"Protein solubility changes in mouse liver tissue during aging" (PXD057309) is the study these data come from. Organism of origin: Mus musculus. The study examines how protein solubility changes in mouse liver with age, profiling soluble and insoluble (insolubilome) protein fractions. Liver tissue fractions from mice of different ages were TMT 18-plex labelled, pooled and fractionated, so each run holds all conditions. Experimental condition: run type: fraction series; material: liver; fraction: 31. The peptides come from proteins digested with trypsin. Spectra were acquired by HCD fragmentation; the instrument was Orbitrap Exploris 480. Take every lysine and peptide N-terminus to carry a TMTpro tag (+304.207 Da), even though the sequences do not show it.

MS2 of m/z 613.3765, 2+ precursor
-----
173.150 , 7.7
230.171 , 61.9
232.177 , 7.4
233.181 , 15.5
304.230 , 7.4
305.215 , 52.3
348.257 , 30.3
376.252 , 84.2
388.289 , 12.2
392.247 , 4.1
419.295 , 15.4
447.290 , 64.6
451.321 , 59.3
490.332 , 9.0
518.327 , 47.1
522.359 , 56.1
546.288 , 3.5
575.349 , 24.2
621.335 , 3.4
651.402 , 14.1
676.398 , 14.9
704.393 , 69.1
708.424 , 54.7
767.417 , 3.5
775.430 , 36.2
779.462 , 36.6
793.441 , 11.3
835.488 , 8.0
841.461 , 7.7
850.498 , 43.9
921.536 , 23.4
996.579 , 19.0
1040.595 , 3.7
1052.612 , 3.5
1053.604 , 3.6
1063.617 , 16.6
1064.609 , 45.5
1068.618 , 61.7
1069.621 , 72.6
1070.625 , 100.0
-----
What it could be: {"AAAGEAK": "99%"}
PTMs: only the fixed ones; Molecular formula: C41[13C]14H94N10[15N]4O16; Share of listed intensity explained: 59%; Bonds covered: 6 of 6; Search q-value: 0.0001; Stretches of unproven order: none
Assignments:
| m/z | ion |
|---|---|
| 451.321 | y(1) |
| 522.359 | y(2) |
| 651.402 | y(3) |
| 708.424 | y(4) |
| 779.462 | y(5) |
| 850.498 | y(6) |
| 376.252 | b(1) |
| 447.290 | b(2) |
| 518.327 | b(3) |
| 575.349 | b(4) |
| 704.393 | b(5) |
| 775.430 | b(6) |
| 348.257 | a(1) |
| 419.295 | a(2) |
| 490.332 | a(3) |
| 676.398 | a(5) |
| 305.215 | tag ion |